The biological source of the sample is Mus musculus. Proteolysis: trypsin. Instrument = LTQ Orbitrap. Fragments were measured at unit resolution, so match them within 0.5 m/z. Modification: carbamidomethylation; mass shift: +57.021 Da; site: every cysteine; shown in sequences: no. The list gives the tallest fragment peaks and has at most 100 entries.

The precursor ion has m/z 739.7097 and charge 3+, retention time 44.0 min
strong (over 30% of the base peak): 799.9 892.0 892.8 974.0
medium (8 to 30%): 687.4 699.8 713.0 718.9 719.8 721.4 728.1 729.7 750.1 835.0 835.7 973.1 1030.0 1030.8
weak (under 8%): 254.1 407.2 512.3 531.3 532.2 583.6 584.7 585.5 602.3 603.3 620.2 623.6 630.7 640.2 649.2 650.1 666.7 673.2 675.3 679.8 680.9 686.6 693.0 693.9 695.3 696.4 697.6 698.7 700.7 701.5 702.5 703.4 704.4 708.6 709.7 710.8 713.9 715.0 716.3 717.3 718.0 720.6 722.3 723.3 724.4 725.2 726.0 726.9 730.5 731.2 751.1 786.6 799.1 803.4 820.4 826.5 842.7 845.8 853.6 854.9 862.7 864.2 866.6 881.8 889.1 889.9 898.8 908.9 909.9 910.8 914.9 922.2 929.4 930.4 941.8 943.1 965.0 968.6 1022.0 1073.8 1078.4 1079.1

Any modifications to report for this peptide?
Yes, the peptide is modified: oxidation on M19.

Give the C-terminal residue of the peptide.
Residue: lysine (K).

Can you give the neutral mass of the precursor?
Taking the proton mass 1.00728 off the m/z and then multiplying by 3 gives 2216.107 Da.

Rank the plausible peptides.
ASLYNAVTTEDVEKLAAFM[Oxidation]K, probability 99%

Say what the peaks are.
  512.3 y4
  696.4 y6
  699.8 y12^2+
  750.1 y13^2+
  799.9 y14^2+
  835.0 y15^2+
  892.0 y16^2+
  974.0 y17^2+
  1030.0 y18^2+
  687.4 y18^3+
  820.4 b8
  531.3 b5-H2O

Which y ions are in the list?
y4, y6, y12, y13, y14, y15, y16, y17 and y18.